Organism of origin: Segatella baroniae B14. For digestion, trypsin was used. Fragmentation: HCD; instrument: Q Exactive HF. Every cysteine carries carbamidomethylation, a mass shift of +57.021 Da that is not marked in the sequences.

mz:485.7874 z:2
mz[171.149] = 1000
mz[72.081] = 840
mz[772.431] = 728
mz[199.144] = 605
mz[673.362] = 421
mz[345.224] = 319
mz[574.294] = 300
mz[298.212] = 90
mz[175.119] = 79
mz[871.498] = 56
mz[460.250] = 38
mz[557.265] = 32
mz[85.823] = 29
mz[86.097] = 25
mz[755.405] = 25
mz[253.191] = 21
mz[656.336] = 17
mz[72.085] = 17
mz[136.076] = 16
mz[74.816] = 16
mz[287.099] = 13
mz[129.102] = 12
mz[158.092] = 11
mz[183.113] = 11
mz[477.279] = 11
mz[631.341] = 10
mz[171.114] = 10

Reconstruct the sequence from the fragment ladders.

At charge 2+, a precursor m/z of 485.7874 gives a neutral mass of 969.560 Da.

Start at 19.018 (water plus a proton) and follow the y series from the C-terminus:
y1 175.119: +156.101 = R
y3 345.224: +170.105 = a gap that may be A + V, or G + L/I (this step gives no order)
y4 460.250: +115.026 = D
y5 574.294: +114.044 = N
y6 673.362: +99.068 = V
y7 772.431: +99.069 = V
y8 871.498: +99.067 = V
From the end of the y ladder to the whole peptide (MH+): 99.07 = V

Here is the b series, read from the N-terminus and starting from a proton (1.007):
b2 199.144: +198.137 = a mass that would fit V + V
b3 298.212: +99.068 = V

From these steps alone: VVVVND<170.105>R.

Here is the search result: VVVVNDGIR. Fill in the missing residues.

- GI: calculated 170.106, observed 170.105
Peptide mass: 969.561 Da (calculated).

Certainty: 99%
Annotated peaks:
mz,ion
72.081,V immonium
86.097,L/I immonium
158.092,y1-NH3
171.114,internal GI
171.149,a2
175.119,y1
199.144,b2
287.099,internal NDG
298.212,b3
345.224,y3
460.250,y4
477.279,precursor-NH3^2+
557.265,y5-NH3
574.294,y5
656.336,y6-NH3
673.362,y6
755.405,y7-NH3
772.431,y7
871.498,y8